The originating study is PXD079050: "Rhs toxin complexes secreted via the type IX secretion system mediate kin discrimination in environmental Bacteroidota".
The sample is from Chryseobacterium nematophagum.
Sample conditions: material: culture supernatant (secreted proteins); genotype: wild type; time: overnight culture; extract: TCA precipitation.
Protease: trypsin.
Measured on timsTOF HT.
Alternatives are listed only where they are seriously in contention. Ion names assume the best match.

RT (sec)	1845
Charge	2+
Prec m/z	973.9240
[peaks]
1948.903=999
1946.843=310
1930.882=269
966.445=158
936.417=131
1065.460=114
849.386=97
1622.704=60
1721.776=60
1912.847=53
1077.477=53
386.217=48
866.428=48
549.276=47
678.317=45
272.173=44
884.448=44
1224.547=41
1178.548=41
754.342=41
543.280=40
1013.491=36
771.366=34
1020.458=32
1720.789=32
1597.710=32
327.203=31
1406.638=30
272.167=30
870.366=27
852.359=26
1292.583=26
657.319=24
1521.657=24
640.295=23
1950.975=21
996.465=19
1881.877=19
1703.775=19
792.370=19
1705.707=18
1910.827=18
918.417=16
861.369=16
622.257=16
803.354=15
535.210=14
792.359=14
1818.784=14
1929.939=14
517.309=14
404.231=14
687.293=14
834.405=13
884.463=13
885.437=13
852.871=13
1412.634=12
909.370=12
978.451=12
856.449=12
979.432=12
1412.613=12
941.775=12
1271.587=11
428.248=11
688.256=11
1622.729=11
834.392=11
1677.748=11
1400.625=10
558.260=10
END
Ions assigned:
* 404.23 = y3 +TQR
* 517.31 = y4 +I
* 834.39 = y7 +SDD
* 1020.46 = y9 +GE
* 1077.48 = y10 +G
* 1224.55 = y11 +F
* 1412.63 = y13 +ST
* 1597.71 = y15 +NA
* 535.21 = b5
* 622.26 = b6 +S
* 870.37 = b8 +TF
* 386.22 = y3-H2O
* 936.42 = y17-H2O++
* 852.36 = b8-H2O
* 909.37 = b9-H2O
* 1946.84 = precursor
Proposed sequence: GYENASTFGGESDDITQR
How sure: 90%
PTMs: none
Formula: C80H119N23O34
Theoretical neutral mass: 1945.8290 Da
Precursor error: +2.3 ppm
Intensity explained: 22%
Order not fixed by the main ion series: G1-E3, N4-A5, G10-E11, S12-D14, T16-R18
Likely also present: INVTNNNLESGNEYNPR (2+), giving y2 272.17, b3 327.20, b4 428.25, y4 549.28, y5 678.32, y6 792.36, y7 849.39, y9 1065.46, y10 1178.55, y11 1292.58, y15 1720.79